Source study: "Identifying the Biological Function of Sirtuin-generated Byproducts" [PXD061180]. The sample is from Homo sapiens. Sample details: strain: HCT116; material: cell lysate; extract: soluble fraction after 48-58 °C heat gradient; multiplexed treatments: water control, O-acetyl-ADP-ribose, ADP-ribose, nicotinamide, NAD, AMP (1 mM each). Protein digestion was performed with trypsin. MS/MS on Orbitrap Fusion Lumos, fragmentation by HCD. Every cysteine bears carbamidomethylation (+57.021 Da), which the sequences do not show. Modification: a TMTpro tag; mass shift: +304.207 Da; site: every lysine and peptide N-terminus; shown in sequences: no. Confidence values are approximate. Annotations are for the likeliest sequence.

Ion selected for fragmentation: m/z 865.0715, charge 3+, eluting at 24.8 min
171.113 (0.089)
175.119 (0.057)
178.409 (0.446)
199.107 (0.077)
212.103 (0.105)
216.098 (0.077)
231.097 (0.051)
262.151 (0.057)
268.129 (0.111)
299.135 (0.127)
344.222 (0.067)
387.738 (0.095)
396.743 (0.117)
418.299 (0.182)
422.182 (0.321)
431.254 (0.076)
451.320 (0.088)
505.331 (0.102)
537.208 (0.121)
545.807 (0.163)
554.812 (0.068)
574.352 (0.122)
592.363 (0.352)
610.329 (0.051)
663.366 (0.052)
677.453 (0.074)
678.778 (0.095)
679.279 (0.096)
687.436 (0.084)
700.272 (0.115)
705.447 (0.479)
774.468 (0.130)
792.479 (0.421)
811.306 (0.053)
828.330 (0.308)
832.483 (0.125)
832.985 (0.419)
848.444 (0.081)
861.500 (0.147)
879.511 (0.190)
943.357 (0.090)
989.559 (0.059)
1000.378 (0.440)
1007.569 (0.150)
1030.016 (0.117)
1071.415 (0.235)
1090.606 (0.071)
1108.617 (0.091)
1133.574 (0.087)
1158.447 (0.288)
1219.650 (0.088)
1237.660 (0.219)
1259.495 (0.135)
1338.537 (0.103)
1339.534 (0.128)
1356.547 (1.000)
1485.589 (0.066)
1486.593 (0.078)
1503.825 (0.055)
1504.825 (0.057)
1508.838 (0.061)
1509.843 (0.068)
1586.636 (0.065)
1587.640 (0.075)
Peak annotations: 175.119 y1, 262.151 y2, 422.182 y3, 537.208 y4, 700.272 y5, 828.330 y6, 943.357 y7, 1000.378 y8, 1071.415 y9, 1158.447 y10, 1259.495 y11, 1356.547 y12, 678.778 y12++, 1485.589 y13, 1586.636 y14, 418.299 b1, 505.331 b2, 592.363 b3, 705.447 b4, 792.479 b5, 879.511 b6, 1007.569 b7, 1108.617 b8, 1237.660 b9, 811.306 y6-NH3, 1338.537 y12-H2O, 574.352 b3-H2O, 687.436 b4-H2O, 774.468 b5-H2O, 861.500 b6-H2O, 989.559 b7-H2O, 1090.606 b8-H2O, 1219.650 b9-H2O, 677.453 a4, 171.113 internal-PT-CO, 199.107 internal-PT, 216.098 internal-SQ, 231.097 internal-TE, 679.279 y12++ iso1, 1339.534 y12-H2O iso1, 1486.593 y13 iso1, 1587.640 y14 iso1
ID: LSSLSSQTEPTSAGDQYDCSR (prob. 99%)
Mods: only the fixed ones
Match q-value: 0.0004
From protein: Uncharacterized protein KIAA1671 (KIAA1671, Q9BY89)
Protein's organism: Homo sapiens
Observed mass: 2592.193 Da
Order not shown by the fragments: none